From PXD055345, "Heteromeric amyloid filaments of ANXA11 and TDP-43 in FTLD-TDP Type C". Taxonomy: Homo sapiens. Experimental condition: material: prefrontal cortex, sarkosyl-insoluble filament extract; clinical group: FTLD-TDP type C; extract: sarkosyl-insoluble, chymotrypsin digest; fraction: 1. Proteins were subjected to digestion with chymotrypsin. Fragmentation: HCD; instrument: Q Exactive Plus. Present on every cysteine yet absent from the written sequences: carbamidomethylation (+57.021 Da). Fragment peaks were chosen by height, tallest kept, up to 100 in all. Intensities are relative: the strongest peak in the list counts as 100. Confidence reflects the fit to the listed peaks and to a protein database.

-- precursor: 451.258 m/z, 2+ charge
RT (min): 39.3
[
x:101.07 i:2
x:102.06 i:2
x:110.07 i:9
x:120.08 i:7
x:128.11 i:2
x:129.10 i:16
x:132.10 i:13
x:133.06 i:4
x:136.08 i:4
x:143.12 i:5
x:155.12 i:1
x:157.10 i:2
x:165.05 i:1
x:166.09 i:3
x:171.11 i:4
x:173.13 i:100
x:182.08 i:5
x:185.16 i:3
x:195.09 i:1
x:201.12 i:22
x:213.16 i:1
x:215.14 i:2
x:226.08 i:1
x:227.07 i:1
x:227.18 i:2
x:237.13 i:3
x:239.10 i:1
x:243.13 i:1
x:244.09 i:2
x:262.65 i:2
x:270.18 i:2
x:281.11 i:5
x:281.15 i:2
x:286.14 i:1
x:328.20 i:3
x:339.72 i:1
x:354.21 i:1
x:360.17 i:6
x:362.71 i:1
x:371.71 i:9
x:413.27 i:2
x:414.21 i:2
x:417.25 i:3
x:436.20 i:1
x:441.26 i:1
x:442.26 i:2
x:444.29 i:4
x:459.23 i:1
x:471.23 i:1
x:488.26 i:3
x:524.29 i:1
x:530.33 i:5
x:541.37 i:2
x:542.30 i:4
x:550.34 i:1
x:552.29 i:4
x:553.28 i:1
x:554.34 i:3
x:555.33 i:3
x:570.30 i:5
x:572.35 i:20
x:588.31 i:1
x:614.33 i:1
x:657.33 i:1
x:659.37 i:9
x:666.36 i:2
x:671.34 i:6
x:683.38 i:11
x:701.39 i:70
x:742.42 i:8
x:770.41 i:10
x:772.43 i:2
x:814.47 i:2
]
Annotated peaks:
- 132.10: y1
- 444.29: y4
- 572.35: y5
- 701.39: y6
- 814.47: y7
- 201.12: b2
- 614.33: b5
- 671.34: b6
- 770.41: b7
- 213.16: y2-H2O
- 270.18: y3-H2O
- 555.33: y5-NH3
- 683.38: y6-H2O
- 173.13: a2
- 742.42: a7
- 442.26: parent-H2O++
- 129.10: internal GV-CO
- 157.10: internal GV
- 215.14: internal LE-CO
- 243.13: internal LE
- 414.21: internal EQR
- 441.26: internal QRGV
- 471.23: internal EQRG
- 101.07: immonium Q
- 102.06: immonium E
Proposed peptide: SLEQRGVL
Probability correct: 0.99
Lower-ranked matches: none in contention
Elemental formula: C38H68N12O13
Theoretical neutral mass: 900.5029 Da
Intensity explained: 68%
Bonds covered: 7 of 7
From protein: NCK-interacting protein with SH3 domain (NCKIPSD, Q9NZQ3)
Position in protein: 86-93
Neutral mass: 900.501 Da
Order not fixed by the main ion series: none